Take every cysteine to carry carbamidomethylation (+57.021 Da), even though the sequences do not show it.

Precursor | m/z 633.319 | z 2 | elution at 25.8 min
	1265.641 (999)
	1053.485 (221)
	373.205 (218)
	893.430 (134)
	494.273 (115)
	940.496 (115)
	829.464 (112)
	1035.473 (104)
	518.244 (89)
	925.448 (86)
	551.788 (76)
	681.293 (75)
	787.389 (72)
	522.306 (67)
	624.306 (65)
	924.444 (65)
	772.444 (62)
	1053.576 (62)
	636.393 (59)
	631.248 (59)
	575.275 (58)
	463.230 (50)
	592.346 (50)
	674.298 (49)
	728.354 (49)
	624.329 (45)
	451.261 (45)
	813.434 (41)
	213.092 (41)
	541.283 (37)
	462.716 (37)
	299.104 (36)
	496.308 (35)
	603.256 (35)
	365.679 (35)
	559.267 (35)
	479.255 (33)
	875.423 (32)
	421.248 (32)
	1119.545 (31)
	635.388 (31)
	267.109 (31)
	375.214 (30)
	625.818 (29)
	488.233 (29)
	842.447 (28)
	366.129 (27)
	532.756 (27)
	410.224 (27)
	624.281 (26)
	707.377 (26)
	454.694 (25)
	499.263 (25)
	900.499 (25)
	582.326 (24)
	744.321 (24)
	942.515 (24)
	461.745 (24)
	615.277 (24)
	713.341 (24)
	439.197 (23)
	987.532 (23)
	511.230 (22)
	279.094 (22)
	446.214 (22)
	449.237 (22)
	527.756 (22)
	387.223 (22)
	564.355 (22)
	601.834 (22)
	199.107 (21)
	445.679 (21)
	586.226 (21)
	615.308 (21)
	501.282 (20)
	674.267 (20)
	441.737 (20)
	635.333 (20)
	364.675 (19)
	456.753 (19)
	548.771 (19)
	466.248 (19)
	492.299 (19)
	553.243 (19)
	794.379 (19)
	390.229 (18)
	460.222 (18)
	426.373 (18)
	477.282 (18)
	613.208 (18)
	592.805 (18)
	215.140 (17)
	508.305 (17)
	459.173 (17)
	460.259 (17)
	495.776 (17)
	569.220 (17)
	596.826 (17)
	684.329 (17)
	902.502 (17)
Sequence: YDSAGHLLYAR (probable)
Matched intensity: 14%; Protein match: Regulatory protein FlaEY (flaEY, P15345); Precursor neutral mass: 1264.623 Da
Peak assignments:
494.273,y9 2+
829.464,y7
551.788,y10 2+
522.306,y4
624.306,prec-H2O 2+
772.444,y6
631.248,b6
635.388,y5
366.129,b3
900.499,y8
744.321,b7
987.532,y9
279.094,b2

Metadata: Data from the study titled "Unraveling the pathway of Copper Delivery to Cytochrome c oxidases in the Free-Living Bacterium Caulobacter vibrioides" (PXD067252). The sample analysed here came from Caulobacter vibrioides NA1000. Proteins were cut into peptides with trypsin. Mass spectrometer used: timsTOF Pro.